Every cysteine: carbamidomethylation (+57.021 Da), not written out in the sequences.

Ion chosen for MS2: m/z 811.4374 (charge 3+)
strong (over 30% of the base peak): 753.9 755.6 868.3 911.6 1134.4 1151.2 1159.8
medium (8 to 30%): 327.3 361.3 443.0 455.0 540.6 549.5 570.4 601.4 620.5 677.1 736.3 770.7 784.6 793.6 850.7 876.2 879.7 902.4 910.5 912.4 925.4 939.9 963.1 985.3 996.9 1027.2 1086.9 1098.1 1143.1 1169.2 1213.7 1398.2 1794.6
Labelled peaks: 361.3 (y3), 736.3 (y6), 753.9 (y14++), 996.9 (y18++), 1159.8 (y21++), 601.4 (b5), 1086.9 (b20++), 1151.2 (y21-H2O++), 963.1 (b18-H2O++), 1134.4 (b21-H2O++)
Likeliest peptide: LLVDCLVLTAAAQQEAVM(ox)ETLK [highly likely]
Molecular formula: C105H182N26O35S2 | Calculated mass: 2431.2702 Da | Mass error: +8.3 ppm | Intensity explained: 28% | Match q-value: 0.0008 | Species: Trichococcus patagoniensis | Measured neutral mass: 2431.290 Da

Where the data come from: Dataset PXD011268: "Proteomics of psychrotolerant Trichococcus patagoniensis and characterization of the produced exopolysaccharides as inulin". The specimen is from Trichococcus patagoniensis. The protease used was trypsin. Fragmentation: CID; instrument: LTQ Orbitrap. Fragments were measured at unit resolution, so match them within 0.5 m/z.